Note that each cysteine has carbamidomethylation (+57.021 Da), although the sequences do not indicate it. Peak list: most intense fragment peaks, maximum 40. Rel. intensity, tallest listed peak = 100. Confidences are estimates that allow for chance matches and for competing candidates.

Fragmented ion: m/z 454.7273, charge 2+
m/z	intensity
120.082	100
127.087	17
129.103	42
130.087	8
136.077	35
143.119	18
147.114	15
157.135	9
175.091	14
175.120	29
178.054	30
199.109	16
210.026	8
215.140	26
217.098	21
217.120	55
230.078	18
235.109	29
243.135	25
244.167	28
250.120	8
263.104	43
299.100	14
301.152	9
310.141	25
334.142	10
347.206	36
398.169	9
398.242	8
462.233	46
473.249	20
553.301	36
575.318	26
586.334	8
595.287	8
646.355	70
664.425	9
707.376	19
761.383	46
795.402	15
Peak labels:
120.082,imm. F
175.120,y1
235.109,a2
263.104,b2
334.142,b3
347.206,y3
462.233,y4
575.318,y5
646.355,y6
761.383,y7
Suggested sequence: FDAIDTAR
Probability: 0.99
Could also be: none
Elemental formula: C39H61N11O14 | Monoisotopic mass: 907.4399 Da | Intensity explained: 43% | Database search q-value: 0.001 | Protein match: 3-oxoacyl-[acyl-carrier-protein] synthase 2 (fabF, Q1PYH6) | Location: 94-101 | Peptide ends: one end was not made by the enzyme

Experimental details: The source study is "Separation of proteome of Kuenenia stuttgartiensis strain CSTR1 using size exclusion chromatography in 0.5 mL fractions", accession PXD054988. Species: Candidatus Kuenenia stuttgartensis. Sample conditions: run type: fraction series; strain: CSTR1; material: cell extract; extract: size exclusion fraction F17 (0.5 mL); fraction: F17. Protease: trypsin. Mass spectrometer Orbitrap Fusion, fragmentation HCD.